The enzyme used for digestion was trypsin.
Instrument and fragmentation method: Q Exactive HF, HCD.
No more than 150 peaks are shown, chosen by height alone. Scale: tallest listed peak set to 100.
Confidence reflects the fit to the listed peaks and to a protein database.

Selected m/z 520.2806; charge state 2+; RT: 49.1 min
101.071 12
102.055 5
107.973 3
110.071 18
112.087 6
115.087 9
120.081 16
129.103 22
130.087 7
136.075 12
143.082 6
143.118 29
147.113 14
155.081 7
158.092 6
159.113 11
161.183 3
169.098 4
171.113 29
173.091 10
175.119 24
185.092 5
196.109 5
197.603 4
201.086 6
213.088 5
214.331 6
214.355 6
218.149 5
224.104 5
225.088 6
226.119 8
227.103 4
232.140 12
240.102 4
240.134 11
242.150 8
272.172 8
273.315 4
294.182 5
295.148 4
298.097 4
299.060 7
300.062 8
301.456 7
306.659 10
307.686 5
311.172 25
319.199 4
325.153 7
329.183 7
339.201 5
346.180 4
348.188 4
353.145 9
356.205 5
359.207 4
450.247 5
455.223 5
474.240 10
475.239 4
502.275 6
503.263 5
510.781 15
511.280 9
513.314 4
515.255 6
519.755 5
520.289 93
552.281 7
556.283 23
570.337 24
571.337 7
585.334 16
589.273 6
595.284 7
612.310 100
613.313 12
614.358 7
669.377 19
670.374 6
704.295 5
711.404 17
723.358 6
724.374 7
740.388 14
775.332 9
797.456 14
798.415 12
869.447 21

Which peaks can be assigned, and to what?
612.310 y6+; 171.113 b2+; 143.118 a2+; 311.172 b4-H2O+; 175.119 y1+; 869.447 y9+; 798.415 y8+; 613.313 y6+ 13C; 232.140 y2+; 306.659 y6++; 242.150 b3+; 329.183 b4+; 595.284 y6-NH3+; 158.092 y1-NH3+; 515.255 y5+; 112.087 imm R-NH3; 102.055 imm E

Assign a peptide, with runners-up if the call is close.
* AVASVPGPEGR: confident

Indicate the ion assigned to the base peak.
That's y6+ at m/z 612.310, in other words the last 6 residues (PGPEGR), charge 1+.

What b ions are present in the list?
b2, b3 and b4.

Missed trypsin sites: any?
No, none.

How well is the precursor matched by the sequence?
From the calculated m/z, 520.2802, an error of +0.8 ppm follows.